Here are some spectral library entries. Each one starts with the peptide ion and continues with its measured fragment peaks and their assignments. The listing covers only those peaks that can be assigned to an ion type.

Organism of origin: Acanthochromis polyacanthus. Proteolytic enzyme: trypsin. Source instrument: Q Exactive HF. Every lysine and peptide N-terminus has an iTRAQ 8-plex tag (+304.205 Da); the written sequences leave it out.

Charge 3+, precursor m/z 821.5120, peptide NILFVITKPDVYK
[
925.53	100 y5
419.25	99 b1
451.32	95 y1
305.21	83 cleaved tag
532.34	66 b2
792.49	57 b4
645.42	54 b3
891.56	45 b5
504.34	31 a2
713.45	30 y3
136.08	29 Y immonium
1004.64	27 b6
614.38	25 y2
1087.68	8 b7-H2O
]
ID confidence: 0.99